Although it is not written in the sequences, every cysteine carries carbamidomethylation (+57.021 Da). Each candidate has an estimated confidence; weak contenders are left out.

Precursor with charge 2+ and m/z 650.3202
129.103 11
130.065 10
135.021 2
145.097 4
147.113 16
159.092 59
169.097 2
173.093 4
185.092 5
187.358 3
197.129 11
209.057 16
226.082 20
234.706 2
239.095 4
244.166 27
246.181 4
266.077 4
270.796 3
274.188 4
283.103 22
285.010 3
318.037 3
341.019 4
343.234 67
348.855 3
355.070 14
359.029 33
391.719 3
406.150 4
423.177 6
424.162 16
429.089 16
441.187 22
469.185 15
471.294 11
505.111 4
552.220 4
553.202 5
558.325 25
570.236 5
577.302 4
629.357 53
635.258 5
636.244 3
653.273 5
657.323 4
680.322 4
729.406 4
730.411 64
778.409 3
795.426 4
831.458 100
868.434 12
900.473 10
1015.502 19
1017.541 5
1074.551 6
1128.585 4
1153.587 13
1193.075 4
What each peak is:
- 831.46: y9
- 343.23: y3
- 730.41: y8
- 159.09: immonium W
- 629.36: y7
- 558.33: y6
- 441.19: a4
- 283.10: b3
- 226.08: b2
- 147.11: y1
- 209.06: b2-17
- 469.19: b4
- 471.29: y5
- 197.13: int(PV)
- 129.10: y1-18
- 1074.55: y11
- 570.24: b5
- 653.27: b6-18
- 553.20: b5-17
- 1017.54: y10
- 266.08: b3-17
- 552.22: b5-18
- 173.09: int(TA)
- 246.18: y2
- 145.10: int(TA-28)
- 169.10: int(AP)
Proposed sequence: [Gln->pyro-Glu]-QNGWTTASGAPVK - firm, 99%
Modifications: cyclisation to pyroglutamate on the N-terminus
Elemental formula: C57H86N16O19
Theoretical neutral mass: 1298.6255 Da
Bonds covered: 10 of 12
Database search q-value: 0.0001
Source protein: Ribonuclease H1-like (LOC113492828, A0A7E5VDC7)
Location: 98-110
Taxon: Trichoplusia ni
Precursor neutral mass: 1298.626 Da
Order taken from the database: Q1-N2, G9-A10

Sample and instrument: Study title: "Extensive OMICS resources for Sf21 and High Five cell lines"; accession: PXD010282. Organisms in this study: Spodoptera frugiperda and Trichoplusia ni. Conditions of this sample: strain: High Five; material: cells; extract: tryptic peptides, high pH reversed-phase prefractionated; method: MaxQuant Andromeda peak list, HCD FTMS. Proteins were subjected to digestion with trypsin. These are deconvoluted peaks, so an ion of higher charge, the precursor included, can appear at its 1+ m/z.